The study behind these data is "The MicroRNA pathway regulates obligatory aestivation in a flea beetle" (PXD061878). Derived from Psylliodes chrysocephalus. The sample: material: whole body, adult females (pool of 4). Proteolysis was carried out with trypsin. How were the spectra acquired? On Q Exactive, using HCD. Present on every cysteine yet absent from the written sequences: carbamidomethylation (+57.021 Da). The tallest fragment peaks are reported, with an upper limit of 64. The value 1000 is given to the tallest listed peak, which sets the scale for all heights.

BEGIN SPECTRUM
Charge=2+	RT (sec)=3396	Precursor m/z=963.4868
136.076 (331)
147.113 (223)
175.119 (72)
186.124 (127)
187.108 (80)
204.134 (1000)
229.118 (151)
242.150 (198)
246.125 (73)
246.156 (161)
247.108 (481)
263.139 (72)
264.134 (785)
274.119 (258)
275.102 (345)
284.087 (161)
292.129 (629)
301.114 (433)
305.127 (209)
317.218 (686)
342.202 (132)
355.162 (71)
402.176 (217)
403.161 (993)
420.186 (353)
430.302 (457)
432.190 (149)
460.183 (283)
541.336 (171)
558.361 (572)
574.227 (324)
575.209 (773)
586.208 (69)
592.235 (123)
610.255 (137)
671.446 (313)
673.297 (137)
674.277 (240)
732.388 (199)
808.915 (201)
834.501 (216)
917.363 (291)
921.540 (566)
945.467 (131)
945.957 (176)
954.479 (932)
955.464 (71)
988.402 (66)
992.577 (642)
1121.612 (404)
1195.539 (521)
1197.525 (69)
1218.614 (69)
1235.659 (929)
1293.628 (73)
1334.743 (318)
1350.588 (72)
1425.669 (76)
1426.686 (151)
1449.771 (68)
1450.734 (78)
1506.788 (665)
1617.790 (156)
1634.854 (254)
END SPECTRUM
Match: QYQGDVNEASYIQLLGK
Estimated confidence: 0.99
Modifications: none
Formula: C85H132N22O29
Calculated mass: 1924.9531 Da
Matched intensity: 81%
Order not fixed by the main ion series: Q1-Y2
Interpreted peaks: 147.113 (y1), 204.134 (y2), 317.218 (y3), 430.302 (y4), 558.361 (y5), 671.446 (y6), 834.501 (y7), 921.540 (y8), 992.577 (y9), 1121.612 (y10), 1235.659 (y11), 1334.743 (y12), 1449.771 (y13), 1506.788 (y14), 1634.854 (y15), 292.129 (b2), 420.186 (b3), 592.235 (b5), 186.124 (y2-H2O), 187.108 (y2-NH3), 541.336 (y5-NH3), 808.915 (y15-H2O^2), 274.119 (b2-H2O), 275.102 (b2-NH3), 402.176 (b3-H2O), 403.161 (b3-NH3), 460.183 (b4-NH3), 574.227 (b5-H2O), 575.209 (b5-NH3), 673.297 (b6-H2O), 674.277 (b6-NH3), 917.363 (b8-NH3), 988.402 (b9-NH3), 1350.588 (b12-H2O), 264.134 (a2), 954.479 (precursor-H2O^2), 242.150 (int. IQ), 301.114 (int. QGD), 136.076 (imm. Y)